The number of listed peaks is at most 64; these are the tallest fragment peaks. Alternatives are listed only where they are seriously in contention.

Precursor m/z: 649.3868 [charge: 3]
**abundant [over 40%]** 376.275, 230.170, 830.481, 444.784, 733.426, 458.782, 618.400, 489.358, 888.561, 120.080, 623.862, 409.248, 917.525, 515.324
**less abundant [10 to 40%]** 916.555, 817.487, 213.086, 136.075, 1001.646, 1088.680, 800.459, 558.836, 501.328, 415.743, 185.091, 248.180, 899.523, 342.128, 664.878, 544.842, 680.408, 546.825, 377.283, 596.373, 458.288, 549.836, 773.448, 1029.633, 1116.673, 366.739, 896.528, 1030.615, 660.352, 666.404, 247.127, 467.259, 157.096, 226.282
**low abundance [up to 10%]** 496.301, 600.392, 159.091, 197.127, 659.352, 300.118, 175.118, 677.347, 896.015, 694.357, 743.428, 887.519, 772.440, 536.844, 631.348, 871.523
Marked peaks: y_1+ +K[TMT6plex] at 376.275, y_2+ +L at 489.358, y_3+ +E at 618.400, y_4+ +D at 733.426, y_5+ +P at 830.481, y_5++ at 415.743, b_5+ at 817.487, b_5++ at 409.248, b_6+ +V at 916.555, b_6++ at 458.782, b_7+ +L at 1029.633, b_7++ at 515.324, b_8+ +S at 1116.673, b_8++ at 558.836, b_10++ +PD at 664.878, y_3-H2O+ at 600.392, y_12-NH3++ at 772.440, b_3-NH3+ at 596.373, b_5-NH3+ at 800.459, b_6-NH3+ at 899.523, b_8-H2O++ at 549.836, a_6+ at 888.561, a_7+ at 1001.646, a_8+ at 1088.680, int. GV at 157.096, int. SP at 185.091, int. PD at 213.086, int. SPD at 300.118, int. PDE at 342.128, F immonium at 120.080, intact tag at 230.170
Peptide call: [TMT6plex]-RVQFGVLSPDELK[TMT6plex] [99%]
Modified residues: a TMT 6/10/11-plex tag on the N-terminus and a TMT 6/10/11-plex tag on K13 | Molecular formula: C83[13C]8H150N20[15N]2O24 | Monoisotopic mass: 1945.1402 Da | Matched intensity: 67% | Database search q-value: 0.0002 | Observed mass: 1945.139 Da | Order not fixed by the main ion series: R1-G5

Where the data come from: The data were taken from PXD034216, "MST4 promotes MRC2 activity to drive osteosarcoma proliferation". This sample is of Homo sapiens origin. The sample: strain: SaOS-2; material: osteosarcoma cells; tmt mix: MST4 overexpression and empty vector control, three replicates each. Protease used: trypsin. The spectra come from Orbitrap Fusion, and fragmentation was by HCD.